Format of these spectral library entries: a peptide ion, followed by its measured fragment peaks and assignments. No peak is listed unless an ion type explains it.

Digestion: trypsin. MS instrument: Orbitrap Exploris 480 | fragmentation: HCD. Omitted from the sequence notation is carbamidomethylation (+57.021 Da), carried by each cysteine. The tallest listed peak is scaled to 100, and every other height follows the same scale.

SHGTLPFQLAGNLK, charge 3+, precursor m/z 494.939
120.080	50	imm(F)
129.102	17	y1-H2O
147.111	21	y1
157.133	9	int LA-CO
185.127	9	int LA
225.096	23	b2
243.107	24	int AGN
260.195	15	y2
288.149	14	b6-H2O++
297.153	64	b6++
356.191	12	int LAGN
365.156	15	b4-H2O
370.691	11	b7++
373.185	23	int PFQ
383.164	26	b4
431.258	45	y4
478.237	54	b5-H2O
502.294	99	y5
593.300	22	b6
615.378	100	y6
722.356	10	b7-H2O
726.411	43	y7-NH3
740.366	39	b7
743.437	36	y7
868.431	20	b8
890.508	10	y8
Confidence in the match: confident, 99%

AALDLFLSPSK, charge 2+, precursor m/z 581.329
120.080	92	imm(F)
129.101	56	y1-H2O
130.085	23	y1-NH3
143.080	55	b2
147.112	41	y1
331.195	100	y3
371.190	40	b4
418.225	59	y4
531.308	36	y5
678.374	75	y6
791.458	48	y7
906.489	93	y8
1019.565	39	y9
Confidence in the match: confident, 99%

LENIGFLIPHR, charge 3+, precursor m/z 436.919
120.080	11	imm(F)
175.118	22	y1
200.137	18	int NI-CO
205.097	4	int GF
205.118	16	y3++
215.138	21	a2
228.132	11	int NI
235.119	6	int PH
243.133	12	b2
244.093	7	int EN
295.150	5	y2-NH3
312.175	8	y2
318.178	9	int IGF
357.175	5	b3
392.200	5	y3-NH3
409.227	100	y3
522.312	18	y4
527.286	5	b5
635.393	14	y5
657.319	9	b6-NH3
839.480	32	y7
Confidence in the match: confident, 99%

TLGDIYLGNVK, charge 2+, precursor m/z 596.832
129.101	4	y1-H2O
130.085	3	y1-NH3
136.074	6	imm(Y)
143.116	5	int LG-CO
147.111	4	y1
171.111	2	int LG
187.142	100	a2
197.126	2	b2-H2O
215.137	21	b2
244.163	2	a3
246.181	2	y2
272.158	2	b3
277.152	2	int IY
285.154	2	int LGN
286.137	7	int LGD
360.220	2	y3
369.172	2	b4-H2O
387.183	6	b4
417.241	11	y4
449.200	3	int GDIY
530.327	8	y5
693.387	17	y6
806.470	9	y7
921.492	4	y8
978.515	48	y9
1091.599	2	y10
Confidence in the match: confident, 99%